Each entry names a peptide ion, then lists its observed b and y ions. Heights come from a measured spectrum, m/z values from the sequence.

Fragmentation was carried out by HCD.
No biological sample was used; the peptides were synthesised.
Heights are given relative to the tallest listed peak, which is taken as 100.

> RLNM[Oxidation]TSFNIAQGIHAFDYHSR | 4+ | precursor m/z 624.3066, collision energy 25
175.119: 1 "y1"; 262.151: 2 "y2"; 266.139: 5 "b4²⁺"; 270.192: 1 "b2"
281.640: 4 "y4²⁺"; 299.140: 1 "y7³⁺"; 316.663: 4 "b5²⁺"; 360.179: 3 "b6²⁺"
384.235: 7 "b3"; 399.210: 2 "y3"; 433.713: 2 "b7²⁺"; 444.214: 2 "y11³⁺"
448.206: 1 "y7²⁺"; 467.893: 5 "y12³⁺"; 490.735: 9 "b8²⁺"; 505.588: 3 "y13³⁺"
516.736: 6 "y8²⁺"; 531.271: 7 "b4"; 533.940: 1 "b14³⁺"; 543.602: 4 "y14³⁺"
547.277: 19 "b9²⁺"; 562.273: 6 "y4"; 573.278: 3 "y9²⁺"; 582.795: 2 "b10²⁺"
592.625: 4 "y15³⁺"; 601.789: 15 "y10²⁺"; 632.318: 8 "b5"; 665.818: 24 "y11²⁺"
675.335: 2 "b12²⁺"; 677.300: 1 "y5"; 701.337: 100 "y12²⁺"; 719.350: 23 "b6"
757.879: 24 "y13²⁺"; 800.407: 1 "b14²⁺"; 814.900: 36 "y14²⁺"; 824.369: 4 "y6"
835.925: 4 "b15²⁺"; 866.419: 9 "b7"; 888.434: 17 "y15²⁺"; 895.406: 4 "y7"
931.950: 3 "y16²⁺"; 966.973: 1 "b17²⁺"; 980.462: 17 "b8"; 982.474: 4 "y17²⁺"
1032.465: 3 "y8"; 1093.546: 2 "b9"

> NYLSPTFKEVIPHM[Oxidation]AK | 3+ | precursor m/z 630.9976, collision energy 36
147.113: 16 "y1"; 218.150: 6 "y2"; 278.114: 37 "b2"; 365.185: 23 "y3"
391.198: 23 "b3"; 502.244: 22 "y4"; 599.297: 100 "y5"; 707.382: 29 "y12²⁺"
712.381: 22 "y6"; 940.492: 22 "y8"; 1068.587: 8 "y9"; 1215.655: 7 "y10"

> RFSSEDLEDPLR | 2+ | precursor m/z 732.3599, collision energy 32
175.119: 16 "y1"; 288.203: 1 "y2"; 385.256: 100 "y3"; 500.283: 4 "y4"
540.236: 1 "b9²⁺"; 607.283: 3 "b5"; 629.325: 1 "y5"; 722.310: 19 "b6"
742.409: 11 "y6"; 835.394: 2 "b7"; 857.436: 1 "y7"; 964.437: 8 "b8"
1073.511: 1 "y9"; 1079.464: 71 "b9"; 1160.543: 2 "y10"; 1289.601: 2 "b11"
1307.611: 3 "y11"

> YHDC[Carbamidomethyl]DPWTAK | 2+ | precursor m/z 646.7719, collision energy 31
147.113: 21 "y1"; 218.150: 22 "y2"; 301.130: 100 "b2"; 319.198: 31 "y3"
416.156: 21 "b3"; 505.277: 5 "y4"; 565.240: 74 "y9²⁺"; 576.187: 5 "b4"
602.330: 96 "y5"; 691.214: 47 "b5"; 717.357: 5 "y6"; 788.267: 7 "b6"
877.387: 20 "y7"; 974.346: 9 "b7"; 992.414: 63 "y8"; 1075.394: 4 "b8"
1146.431: 4 "b9"

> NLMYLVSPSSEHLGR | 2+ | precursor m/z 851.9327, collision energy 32
175.119: 3 "y1"; 228.134: 37 "b2"; 232.140: 5 "y2"; 345.224: 3 "y3"
359.175: 48 "b3"; 441.725: 5 "y8²⁺"; 482.283: 8 "y4"; 485.241: 4 "y9²⁺"
522.238: 23 "b4"; 534.775: 1 "y10²⁺"; 591.317: 2 "y11²⁺"; 611.326: 2 "y5"
635.322: 9 "b5"; 672.849: 2 "y12²⁺"; 698.358: 3 "y6"; 734.391: 4 "b6"
738.369: 4 "y13²⁺"; 785.390: 4 "y7"; 821.423: 1 "b7"; 882.443: 61 "y8"
969.475: 100 "y9"; 1068.543: 66 "y10"; 1181.627: 43 "y11"; 1344.691: 31 "y12"
1475.731: 11 "y13"

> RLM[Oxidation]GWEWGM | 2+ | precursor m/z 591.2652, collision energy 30
150.058: 41 "y1"; 207.080: 54 "y2"; 270.192: 2 "b2"; 330.668: 3 "b5²⁺"
393.159: 12 "y3"; 395.189: 1 "b6²⁺"; 417.228: 8 "b3"; 474.249: 6 "b4"
488.229: 4 "b7²⁺"; 516.740: 5 "b8²⁺"; 660.329: 21 "b5"; 789.371: 100 "b6"
975.451: 35 "b7"; 1032.472: 20 "b8"

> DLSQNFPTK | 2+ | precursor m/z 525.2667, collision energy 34
147.113: 11 "y1"; 229.118: 31 "b2"; 248.160: 12 "y2"; 316.150: 4 "b3"
345.213: 92 "y3"; 367.695: 1 "y6²⁺"; 411.211: 2 "y7²⁺"; 492.282: 22 "y4"
558.252: 2 "b5"; 606.325: 28 "y5"; 705.320: 2 "b6"; 734.383: 12 "y6"
821.415: 100 "y7"

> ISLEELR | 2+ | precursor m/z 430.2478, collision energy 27
175.119: 5 "y1"; 201.123: 33 "b2"; 273.648: 1 "y4²⁺"; 288.203: 14 "y2"
314.207: 1 "b3"; 330.190: 8 "y5²⁺"; 373.706: 1 "y6²⁺"; 417.246: 15 "y3"
443.250: 1 "b4"; 546.288: 36 "y4"; 572.293: 1 "b5"; 659.372: 70 "y5"
746.404: 100 "y6"